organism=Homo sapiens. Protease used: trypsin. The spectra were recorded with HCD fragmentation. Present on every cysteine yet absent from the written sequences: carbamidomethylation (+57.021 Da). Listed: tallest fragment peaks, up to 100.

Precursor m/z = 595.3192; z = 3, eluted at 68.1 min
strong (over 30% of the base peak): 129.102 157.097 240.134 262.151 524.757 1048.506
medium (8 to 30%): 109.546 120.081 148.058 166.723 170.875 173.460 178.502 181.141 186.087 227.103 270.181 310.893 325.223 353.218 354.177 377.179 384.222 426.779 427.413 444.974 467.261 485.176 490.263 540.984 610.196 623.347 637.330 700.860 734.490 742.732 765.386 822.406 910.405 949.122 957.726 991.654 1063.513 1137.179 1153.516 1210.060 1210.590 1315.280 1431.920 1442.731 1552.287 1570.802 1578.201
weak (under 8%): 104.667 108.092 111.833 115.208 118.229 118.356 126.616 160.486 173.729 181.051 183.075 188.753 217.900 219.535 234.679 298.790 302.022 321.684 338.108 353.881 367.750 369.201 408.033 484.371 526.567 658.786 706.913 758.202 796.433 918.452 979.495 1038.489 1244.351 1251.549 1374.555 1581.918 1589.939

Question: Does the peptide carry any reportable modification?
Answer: Yes, the peptide bears carbamylation on the N-terminus.

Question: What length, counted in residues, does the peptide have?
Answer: The peptide is 16 residues long.

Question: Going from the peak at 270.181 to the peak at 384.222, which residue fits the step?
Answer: Peak-to-peak difference 114.041; matches asparagine (N), residue mass 114.043.

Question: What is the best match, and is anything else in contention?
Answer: {"[+43.0058]-ILNPAAIPEGQFIDSR": "99%"}

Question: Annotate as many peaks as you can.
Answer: y2 262.151, y3 377.179, y4 490.263, y5 637.330, y6 765.386, y7 822.406, y9 1048.506, y9^2 524.757, y13^2 700.860, b1 157.097, b2 270.181, b3 384.222, b6 623.347, a1 129.102, internal PAA 240.134, internal PAAI 353.218, internal NPAA 354.177, Imm-F 120.081

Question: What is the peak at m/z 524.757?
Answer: m/z 524.757 is assigned as y9^2, that is, the last 9 residues (PEGQFIDSR), charge 2+.